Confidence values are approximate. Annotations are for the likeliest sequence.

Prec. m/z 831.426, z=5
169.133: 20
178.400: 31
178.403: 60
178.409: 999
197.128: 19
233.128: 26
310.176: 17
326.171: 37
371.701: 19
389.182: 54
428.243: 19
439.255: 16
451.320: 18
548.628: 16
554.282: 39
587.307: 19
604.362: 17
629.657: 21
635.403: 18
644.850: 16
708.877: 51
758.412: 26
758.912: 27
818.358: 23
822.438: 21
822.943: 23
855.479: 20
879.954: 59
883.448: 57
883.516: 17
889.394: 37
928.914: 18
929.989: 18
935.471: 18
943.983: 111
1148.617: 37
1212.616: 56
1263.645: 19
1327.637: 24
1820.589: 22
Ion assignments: y7 (818.358), y8 +A (889.394), y11 +PLI (1212.616), y12 +D (1327.637), y16^2+ (883.448), b3^2+ +[+304.2071]-WHN (371.701), b4 +L (855.479), b4^2+ (428.243), b8^2+ (644.850), b10^2+ +GA (708.877), b11^2+ +V (758.412), b12^2+ +Q (822.438), b12^3+ (548.628), b13^2+ +D (879.954), b14^2+ +Q (943.983), b14^3+ (629.657), y11-CH4SO (1148.617), y12-CH4SO (1263.645), b14-NH3^2+ (935.471), int(PVE) (326.171), int(QPY) (389.182), int(LPVE) (439.255), int(PVEID) (554.282), b11^2+ isotope (758.912), b12^2+ isotope (822.943)
Ranking: {"[+304.2071]-WHNLPAHQGAVQDQPYQLPVEIDPLIASNTGM[+15.9949]HR": "90%"}
Modified residues: a TMTpro tag on the N-terminus and oxidation on M32
Molecular formula: C178[13C]7H283N51[15N]2O54S
Calculated monoisotopic mass: 4152.0924 Da
Intensity explained: 39%
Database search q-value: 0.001
Source protein: Lipopolysaccharide-responsive and beige-like anchor protein (LRBA, P50851)
Residues: 2550-2583
Organism: Homo sapiens
Precursor neutral mass: 4152.094 Da
Stretches of unproven order: W1-N3, P5-Q8, G9-A10, P15-L18, P19-I22, P24-I26, S28-R34

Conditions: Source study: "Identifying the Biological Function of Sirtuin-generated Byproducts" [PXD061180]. Species sampled: Homo sapiens. Proteins were digested with trypsin. Instrument: Orbitrap Fusion Lumos; fragmentation: HCD.